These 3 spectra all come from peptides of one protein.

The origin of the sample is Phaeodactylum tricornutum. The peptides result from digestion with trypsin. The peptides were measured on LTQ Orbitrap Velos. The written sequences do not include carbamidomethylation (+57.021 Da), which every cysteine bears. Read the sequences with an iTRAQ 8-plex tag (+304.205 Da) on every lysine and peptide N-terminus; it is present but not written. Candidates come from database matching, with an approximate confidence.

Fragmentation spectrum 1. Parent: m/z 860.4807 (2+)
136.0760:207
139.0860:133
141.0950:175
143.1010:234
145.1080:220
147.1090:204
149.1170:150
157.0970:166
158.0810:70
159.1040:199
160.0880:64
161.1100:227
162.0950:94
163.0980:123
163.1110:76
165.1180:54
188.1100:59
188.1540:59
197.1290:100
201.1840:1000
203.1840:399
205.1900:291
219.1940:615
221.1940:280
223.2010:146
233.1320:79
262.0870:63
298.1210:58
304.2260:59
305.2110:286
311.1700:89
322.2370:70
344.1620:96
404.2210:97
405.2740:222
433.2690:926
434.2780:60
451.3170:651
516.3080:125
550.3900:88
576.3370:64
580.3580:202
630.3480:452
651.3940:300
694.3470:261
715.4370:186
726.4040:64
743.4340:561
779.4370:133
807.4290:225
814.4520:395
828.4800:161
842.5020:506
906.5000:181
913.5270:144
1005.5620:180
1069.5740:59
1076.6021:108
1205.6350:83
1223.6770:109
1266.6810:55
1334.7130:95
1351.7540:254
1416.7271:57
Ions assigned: {"y1": 451.3170, "y2": 580.3580, "y3": 651.3940, "y4": 814.4520, "y5": 913.5270, "b1": 433.2690, "b3": 694.3470, "b4": 807.4290, "b5": 906.5000, "b2-CH4SO": 516.3080, "b3-CH4SO": 630.3480, "b4-CH4SO": 743.4340, "b5-CH4SO": 842.5020, "b6-CH4SO": 1005.5620, "b7-CH4SO": 1076.6021, "b8-CH4SO": 1205.6350, "a1": 405.2740, "a4": 779.4370, "parent-CH4SO^2+": 828.4800, "imm Y": 136.0760, "whole tag": 305.2110}
Assignment: QM(+15.99)NLVYAEK
P(correct): 0.99
Lower-ranked matches: none in contention

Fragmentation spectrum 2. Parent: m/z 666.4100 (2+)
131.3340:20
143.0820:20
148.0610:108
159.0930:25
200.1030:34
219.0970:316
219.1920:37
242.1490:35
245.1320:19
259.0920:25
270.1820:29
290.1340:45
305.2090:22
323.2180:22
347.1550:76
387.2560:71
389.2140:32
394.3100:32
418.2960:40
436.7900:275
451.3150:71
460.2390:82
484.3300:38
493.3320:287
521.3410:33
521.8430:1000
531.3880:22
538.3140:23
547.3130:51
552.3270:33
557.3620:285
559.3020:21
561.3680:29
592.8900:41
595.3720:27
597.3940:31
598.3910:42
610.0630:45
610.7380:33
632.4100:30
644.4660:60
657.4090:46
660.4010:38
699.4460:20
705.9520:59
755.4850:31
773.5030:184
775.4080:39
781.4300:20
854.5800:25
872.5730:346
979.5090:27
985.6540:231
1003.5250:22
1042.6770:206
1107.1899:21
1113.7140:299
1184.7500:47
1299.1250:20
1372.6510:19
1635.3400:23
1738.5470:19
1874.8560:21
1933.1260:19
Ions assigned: {"y1": 148.0610, "y2": 219.0970, "y3": 290.1340, "y4": 347.1550, "y5": 460.2390, "y6": 559.3020, "b1": 418.2960, "b3": 644.4660, "b4": 773.5030, "b5": 872.5730, "b6": 985.6540, "b7": 1042.6770, "b8": 1113.7140, "b9": 1184.7500, "internal AA": 143.0820, "internal GAA": 200.1030, "internal LGA": 242.1490, "internal VLG": 270.1820, "whole tag": 305.2090}
Assignment: ILLEVLGAAE
P(correct): 0.99
Lower-ranked matches: none in contention

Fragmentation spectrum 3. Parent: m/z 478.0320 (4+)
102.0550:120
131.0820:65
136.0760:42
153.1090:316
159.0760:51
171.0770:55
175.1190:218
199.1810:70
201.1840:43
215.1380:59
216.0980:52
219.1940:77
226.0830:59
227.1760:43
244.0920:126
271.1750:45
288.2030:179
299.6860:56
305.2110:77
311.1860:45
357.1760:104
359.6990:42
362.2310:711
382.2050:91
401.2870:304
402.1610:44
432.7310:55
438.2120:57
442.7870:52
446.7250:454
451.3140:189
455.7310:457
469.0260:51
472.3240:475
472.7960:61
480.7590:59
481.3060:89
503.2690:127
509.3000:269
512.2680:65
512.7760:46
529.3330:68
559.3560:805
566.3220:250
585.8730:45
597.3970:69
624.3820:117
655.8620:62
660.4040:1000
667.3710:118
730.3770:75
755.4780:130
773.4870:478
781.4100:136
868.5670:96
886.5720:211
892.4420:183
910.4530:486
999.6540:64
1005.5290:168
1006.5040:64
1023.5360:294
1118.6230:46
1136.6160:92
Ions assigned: {"y1": 175.1190, "y2": 288.2030, "y3": 401.2870, "y4": 472.3240, "y5": 559.3560, "y6": 660.4040, "y7": 773.4870, "y8": 886.5720, "y9": 999.6540, "b1": 362.2310, "b2": 509.3000, "b3": 566.3220, "b4": 667.3710, "b5": 781.4100, "b6": 910.4530, "b7": 1023.5360, "b8": 1136.6160, "y2-NH3": 271.1750, "y7-H2O": 755.4780, "y8-H2O": 868.5670, "b6-H2O": 892.4420, "b7-H2O": 1005.5290, "b7-NH3": 1006.5040, "b8-H2O": 1118.6230, "a2": 481.3060, "internal GT-CO": 131.0820, "internal GT": 159.0760, "internal LL-CO": 199.1810, "internal LT": 215.1380, "internal TN": 216.0980, "internal NE-H2O": 226.0830, "internal LL": 227.1760, "internal NE": 244.0920, "internal NEL": 357.1760, "internal GTNE": 402.1610, "imm E": 102.0550, "whole tag": 305.2110}
Assignment: GFGTNELLLTSALIR
P(correct): 0.99
Lower-ranked matches: none in contention

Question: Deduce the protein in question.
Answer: Annexin (PHATR_44109, B5Y5D4).

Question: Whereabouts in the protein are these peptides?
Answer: QMNLVYAEK (219-227), GFGTNELLLTSALIR (272-286), ILLEVLGAAE (321-330).

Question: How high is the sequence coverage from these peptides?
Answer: Of the 330 residues in the protein, the peptides cover 34, or 10%.